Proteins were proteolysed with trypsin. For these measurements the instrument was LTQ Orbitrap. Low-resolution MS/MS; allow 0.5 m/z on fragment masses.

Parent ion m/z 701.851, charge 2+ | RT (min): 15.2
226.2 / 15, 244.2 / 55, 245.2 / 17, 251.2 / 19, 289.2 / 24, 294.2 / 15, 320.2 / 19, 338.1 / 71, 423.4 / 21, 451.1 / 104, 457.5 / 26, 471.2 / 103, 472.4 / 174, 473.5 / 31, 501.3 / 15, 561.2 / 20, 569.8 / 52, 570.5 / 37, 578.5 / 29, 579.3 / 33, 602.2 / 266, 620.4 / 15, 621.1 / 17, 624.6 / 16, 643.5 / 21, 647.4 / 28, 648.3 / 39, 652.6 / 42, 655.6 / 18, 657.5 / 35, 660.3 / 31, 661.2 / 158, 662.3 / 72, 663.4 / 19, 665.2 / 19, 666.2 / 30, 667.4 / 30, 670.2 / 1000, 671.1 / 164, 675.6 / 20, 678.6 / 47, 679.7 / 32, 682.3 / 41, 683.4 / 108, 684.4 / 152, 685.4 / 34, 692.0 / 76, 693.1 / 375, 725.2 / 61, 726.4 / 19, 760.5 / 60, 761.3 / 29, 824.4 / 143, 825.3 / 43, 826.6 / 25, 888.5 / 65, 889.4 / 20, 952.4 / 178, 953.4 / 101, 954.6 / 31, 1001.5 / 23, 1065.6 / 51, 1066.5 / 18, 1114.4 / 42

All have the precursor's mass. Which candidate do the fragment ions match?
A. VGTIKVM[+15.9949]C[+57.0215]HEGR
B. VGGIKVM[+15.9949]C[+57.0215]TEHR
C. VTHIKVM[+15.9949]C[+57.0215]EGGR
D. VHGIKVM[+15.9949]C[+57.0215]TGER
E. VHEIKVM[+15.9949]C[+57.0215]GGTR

Best fit: C
Per candidate, the matched b and y ions number 1 for A, 1 for B, 13 for C, 3 for D and 1 for E.

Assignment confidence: 0.99
Peak annotations:
ion	m/z
y3	289.2
b3	338.1
a4	423.4
b4	451.1
b5	579.3
y10²⁺	602.2
b6-H2O	660.3
parent-H2O²⁺	693.1
y6	725.2
y6 M+1	726.4
y7	824.4
y8	952.4
y8 M+1	953.4
y9	1065.6
y9 M+1	1066.5
b9	1114.4